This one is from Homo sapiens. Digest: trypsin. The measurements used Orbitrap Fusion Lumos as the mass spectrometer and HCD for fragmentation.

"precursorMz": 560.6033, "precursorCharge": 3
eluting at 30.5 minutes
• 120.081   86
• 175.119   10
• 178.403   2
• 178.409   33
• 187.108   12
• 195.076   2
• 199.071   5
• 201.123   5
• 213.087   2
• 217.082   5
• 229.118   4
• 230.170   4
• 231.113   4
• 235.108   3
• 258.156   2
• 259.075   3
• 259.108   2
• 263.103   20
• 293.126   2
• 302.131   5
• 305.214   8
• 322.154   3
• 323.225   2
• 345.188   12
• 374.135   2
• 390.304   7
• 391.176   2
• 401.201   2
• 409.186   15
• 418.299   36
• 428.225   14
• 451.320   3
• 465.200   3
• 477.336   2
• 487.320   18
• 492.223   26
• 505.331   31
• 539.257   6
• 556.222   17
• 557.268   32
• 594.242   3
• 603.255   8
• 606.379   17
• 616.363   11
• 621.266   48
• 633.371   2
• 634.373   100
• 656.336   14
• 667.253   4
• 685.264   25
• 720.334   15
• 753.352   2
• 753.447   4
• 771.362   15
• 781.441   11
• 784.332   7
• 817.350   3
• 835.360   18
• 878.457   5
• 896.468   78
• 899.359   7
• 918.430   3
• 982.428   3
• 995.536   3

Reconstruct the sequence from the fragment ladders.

From precursor m/z 560.6033 and charge 3+, the neutral mass comes to 1678.788 Da.

Reading from the C-terminal end, the y series starts at water plus a proton (19.018):
y1 175.119: +156.101 = R
y2 322.154: +147.035 = M(+15.99)
y3 409.186: +87.032 = S
y4 556.222: +147.036 = M(+15.99)
y5 685.264: +129.042 = E
y6 784.332: +99.068 = V
y7 899.359: +115.027 = D
Remainder from the last y ion to MH+: 780.44 = a stretch that the mass alone does not identify

With a proton (1.007) as the starting point, the b ladder from the N-terminus reads:
b1 418.299: +417.292 = L/I with the terminal +304.21
b2 505.331: +87.032 = S
b3 634.373: +129.042 = E
b4 781.441: +147.068 = F
b5 896.468: +115.027 = D
b6 995.536: +99.068 = V

[+304.2071]-LSEFDVEM[+15.9949]SM[+15.9949]R, calculated mass 1678.787 Da, is the peptide that was matched. The steps do not tell L from I, so the letters chosen there are not shown by the ladders.

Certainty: near certain, 99%
Matched peaks: 120.08 (immonium F) | 175.12 (y1) | 199.07 (internal-SE-H2O) | 201.12 (internal-VE-CO) | 217.08 (internal-SE) | 229.12 (internal-VE) | 235.11 (internal-FD-CO) | 258.16 (y2-CH4SO) | 263.10 (internal-FD) | 305.21 (whole tag) | 322.15 (y2) | 345.19 (y3-CH4SO) | 390.30 (a1) | 391.18 (y3-H2O) | 409.19 (y3) | 418.30 (b1) | 477.34 (a2) | 487.32 (b2-H2O) | 492.22 (y4-CH4SO) | 505.33 (b2) | 556.22 (y4) | 606.38 (a3) | 616.36 (b3-H2O) | 621.27 (y5-CH4SO) | 634.37 (b3) | 667.25 (y5-H2O) | 685.26 (y5) | 720.33 (y6-CH4SO) | 753.45 (a4) | 781.44 (b4) | 784.33 (y6) | 835.36 (y7-CH4SO) | 878.46 (b5-H2O) | 896.47 (b5) | 899.36 (y7) | 982.43 (y8-CH4SO) | 995.54 (b6)